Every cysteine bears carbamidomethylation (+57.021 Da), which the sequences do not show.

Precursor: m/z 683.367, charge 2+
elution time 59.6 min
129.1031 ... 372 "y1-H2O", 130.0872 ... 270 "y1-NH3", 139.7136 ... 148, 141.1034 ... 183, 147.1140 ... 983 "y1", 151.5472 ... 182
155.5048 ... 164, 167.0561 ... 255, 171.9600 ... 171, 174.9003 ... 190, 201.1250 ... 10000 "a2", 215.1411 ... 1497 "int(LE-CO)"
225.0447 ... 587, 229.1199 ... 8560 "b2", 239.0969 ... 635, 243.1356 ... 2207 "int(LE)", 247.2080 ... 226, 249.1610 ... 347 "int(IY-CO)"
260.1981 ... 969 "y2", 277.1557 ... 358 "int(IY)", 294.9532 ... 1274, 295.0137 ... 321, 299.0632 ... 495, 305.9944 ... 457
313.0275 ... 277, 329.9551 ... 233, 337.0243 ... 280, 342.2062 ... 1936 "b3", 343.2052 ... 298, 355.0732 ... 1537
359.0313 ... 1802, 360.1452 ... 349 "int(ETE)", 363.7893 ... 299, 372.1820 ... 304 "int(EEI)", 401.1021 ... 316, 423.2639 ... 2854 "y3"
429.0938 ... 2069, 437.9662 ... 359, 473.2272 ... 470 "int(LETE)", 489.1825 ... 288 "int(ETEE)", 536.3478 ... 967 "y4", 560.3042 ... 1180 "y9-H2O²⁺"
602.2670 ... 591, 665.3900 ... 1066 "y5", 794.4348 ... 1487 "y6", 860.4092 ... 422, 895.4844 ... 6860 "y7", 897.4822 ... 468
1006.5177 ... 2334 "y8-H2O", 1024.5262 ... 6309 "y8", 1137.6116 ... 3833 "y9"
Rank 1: DLLETEEIYIK [high, 99%]
Modified residues: none
Monoisotopic mass: 1364.7075 Da
Matched intensity: 80%
Cleavages seen: 9 of 10
Source protein: Probable guanine nucleotide exchange factor MCF2L2 (MCF2L2, Q86YR7)
Protein positions: 626-636
Species: Homo sapiens
Residues the ladder does not order: D1-L2

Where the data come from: Sample organism: Homo sapiens. Digest: trypsin. Spectra were acquired by HCD fragmentation.